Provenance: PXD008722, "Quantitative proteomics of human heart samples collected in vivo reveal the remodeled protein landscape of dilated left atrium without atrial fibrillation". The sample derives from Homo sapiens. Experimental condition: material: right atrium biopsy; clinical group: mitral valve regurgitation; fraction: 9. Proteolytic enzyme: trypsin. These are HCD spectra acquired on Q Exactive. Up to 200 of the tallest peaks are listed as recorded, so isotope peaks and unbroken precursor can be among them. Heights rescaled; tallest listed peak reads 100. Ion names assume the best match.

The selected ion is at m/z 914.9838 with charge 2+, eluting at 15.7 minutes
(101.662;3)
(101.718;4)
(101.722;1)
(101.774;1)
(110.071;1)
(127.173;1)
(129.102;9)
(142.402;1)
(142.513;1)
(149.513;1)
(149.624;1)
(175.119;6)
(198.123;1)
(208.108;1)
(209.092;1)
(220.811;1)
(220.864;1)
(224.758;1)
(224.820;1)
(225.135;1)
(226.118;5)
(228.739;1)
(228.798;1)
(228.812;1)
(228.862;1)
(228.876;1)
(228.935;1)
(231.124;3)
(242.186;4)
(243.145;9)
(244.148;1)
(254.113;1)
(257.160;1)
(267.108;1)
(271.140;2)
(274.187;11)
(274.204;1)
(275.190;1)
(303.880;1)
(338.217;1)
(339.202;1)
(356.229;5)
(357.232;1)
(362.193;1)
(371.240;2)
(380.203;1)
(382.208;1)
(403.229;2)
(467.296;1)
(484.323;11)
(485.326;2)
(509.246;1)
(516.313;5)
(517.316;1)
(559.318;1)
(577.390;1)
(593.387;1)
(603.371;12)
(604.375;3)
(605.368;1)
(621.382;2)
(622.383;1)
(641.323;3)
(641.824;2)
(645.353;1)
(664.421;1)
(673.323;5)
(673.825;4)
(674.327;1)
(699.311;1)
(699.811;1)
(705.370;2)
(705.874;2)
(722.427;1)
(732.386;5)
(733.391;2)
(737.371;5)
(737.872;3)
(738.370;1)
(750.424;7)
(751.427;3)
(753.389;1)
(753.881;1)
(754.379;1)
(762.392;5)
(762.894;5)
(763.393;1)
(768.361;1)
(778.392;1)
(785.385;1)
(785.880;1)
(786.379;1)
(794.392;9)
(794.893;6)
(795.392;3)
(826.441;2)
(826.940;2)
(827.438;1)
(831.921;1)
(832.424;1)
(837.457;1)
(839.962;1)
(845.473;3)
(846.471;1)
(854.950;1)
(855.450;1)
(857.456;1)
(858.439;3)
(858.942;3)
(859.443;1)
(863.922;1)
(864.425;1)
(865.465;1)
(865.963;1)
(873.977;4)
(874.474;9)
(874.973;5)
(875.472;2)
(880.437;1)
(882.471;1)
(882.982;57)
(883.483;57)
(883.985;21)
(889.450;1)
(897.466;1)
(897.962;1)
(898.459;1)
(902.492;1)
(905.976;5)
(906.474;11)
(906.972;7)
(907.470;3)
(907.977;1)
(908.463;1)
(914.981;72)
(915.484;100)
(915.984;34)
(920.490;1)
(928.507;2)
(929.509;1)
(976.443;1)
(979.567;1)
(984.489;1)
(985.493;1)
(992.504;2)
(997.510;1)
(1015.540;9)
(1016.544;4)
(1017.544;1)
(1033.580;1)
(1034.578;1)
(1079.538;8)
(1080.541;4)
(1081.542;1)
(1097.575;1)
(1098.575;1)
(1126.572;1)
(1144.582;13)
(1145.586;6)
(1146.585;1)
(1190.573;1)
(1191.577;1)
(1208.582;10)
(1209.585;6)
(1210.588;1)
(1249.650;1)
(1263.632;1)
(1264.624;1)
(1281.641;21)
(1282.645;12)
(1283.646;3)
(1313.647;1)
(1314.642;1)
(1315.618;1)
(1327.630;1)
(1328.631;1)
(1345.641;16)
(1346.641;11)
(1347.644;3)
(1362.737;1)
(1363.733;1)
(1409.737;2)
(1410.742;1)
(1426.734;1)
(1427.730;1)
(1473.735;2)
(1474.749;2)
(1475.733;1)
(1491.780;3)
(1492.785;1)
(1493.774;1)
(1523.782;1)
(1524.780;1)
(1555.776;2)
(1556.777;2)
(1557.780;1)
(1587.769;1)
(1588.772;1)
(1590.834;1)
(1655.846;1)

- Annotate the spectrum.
  175.12 y1+ +R, 274.19 y2+ +V, 403.23 y3+ +E, 516.31 y4+ +L, 645.35 y5+ +E, 732.39 y6+ +S, 845.47 y7+ +I, 992.50 y8+ +M[Oxidation], 1079.54 y9+ +S, 1208.58 y10+ +E, 1345.64 y11+ +H, 673.32 y11++, 1473.74 y12+ +K, 737.37 y12++, 1587.77 y13+ +N, 794.39 y13++, 858.44 y14++ +K, 242.19 b2+ +LK, 356.23 b3+ +N, 484.32 b4+ +K, 621.38 b5+ +H, 750.42 b6+ +E, 837.46 b7+ +S, 984.49 b8+ +M[Oxidation], 1097.58 b9+ +I, 1313.65 b11+ +SE, 1426.73 b12+ +L, 1555.78 b13+ +E, 778.39 b13++, 257.16 y2-NH3+, 928.51 y8-CH4SO+, 1015.54 y9-CH4SO+, 1144.58 y10-CH4SO+, 1190.57 y10-H2O+, 1281.64 y11-CH4SO+, 1327.63 y11-H2O+, 641.32 y11-CH4SO++, 1409.74 y12-CH4SO+, 705.37 y12-CH4SO++, 1523.78 y13-CH4SO+, 762.39 y13-CH4SO++, 785.39 y13-H2O++, 785.88 y13-NH3++, 826.44 y14-CH4SO++, 338.22 b3-H2O+, 339.20 b3-NH3+, 467.30 b4-NH3+, 603.37 b5-H2O+, 920.49 b8-CH4SO+, 1033.58 b9-CH4SO+, 1249.65 b11-CH4SO+, 1362.74 b12-CH4SO+, 1491.78 b13-CH4SO+, 593.39 a5+, 722.43 a6+, 882.98 prec-CH4SO++, 905.98 prec-H2O++, 906.47 prec-NH3++, 914.98 prec++, 243.15 int. KN, 267.11 int. HE, 371.24 int. KNK, 380.20 int. NKH, 509.25 int. NKHE, 110.07 H immonium, 244.15 int. KN M+1, 275.19 y2+ M+1, 357.23 b3+ M+1, 485.33 b4+ M+1, 517.32 y4+ M+1, 604.38 b5-H2O+ M+1, 622.38 b5+ M+1, 641.82 y11-CH4SO++ M+1, 673.83 y11++ M+1, 674.33 y11++ M+2, 705.87 y12-CH4SO++ M+1, 733.39 y6+ M+1, 737.87 y12++ M+1, 738.37 y12++ M+2, 751.43 b6+ M+1, 762.89 y13-CH4SO++ M+1, 763.39 y13-CH4SO++ M+2, 786.38 y13-NH3++ M+1, 794.89 y13++ M+1, 795.39 y13++ M+2, 826.94 y14-CH4SO++ M+1, 827.44 y14-CH4SO++ M+2, 846.47 y7+ M+1, 858.94 y14++ M+1, 859.44 y14++ M+2, 883.48 prec-CH4SO++ M+1, 883.99 prec-CH4SO++ M+2, 906.97 prec-NH3++ M+1, 907.47 prec-NH3++ M+2, 907.98 prec-NH3++ M+3, 915.48 prec++ M+1, 915.98 prec++ M+2, 929.51 y8-CH4SO+ M+1, 985.49 b8+ M+1, 1016.54 y9-CH4SO+ M+1, 1017.54 y9-CH4SO+ M+2, 1034.58 b9-CH4SO+ M+1, 1080.54 y9+ M+1, 1081.54 y9+ M+2, 1098.58 b9+ M+1, 1145.59 y10-CH4SO+ M+1, 1146.59 y10-CH4SO+ M+2, 1191.58 y10-H2O+ M+1, 1209.59 y10+ M+1, 1210.59 y10+ M+2, 1282.65 y11-CH4SO+ M+1, 1283.65 y11-CH4SO+ M+2, 1314.64 b11+ M+1, 1328.63 y11-H2O+ M+1, 1346.64 y11+ M+1, 1347.64 y11+ M+2, 1363.73 b12-CH4SO+ M+1, 1410.74 y12-CH4SO+ M+1, 1427.73 b12+ M+1, 1474.75 y12+ M+1, 1492.79 b13-CH4SO+ M+1, 1524.78 y13-CH4SO+ M+1, 1556.78 b13+ M+1, 1557.78 b13+ M+2, 1588.77 y13+ M+1

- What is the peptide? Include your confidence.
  {"LKNKHESM[Oxidation]ISELEVR": "secure, 99%"}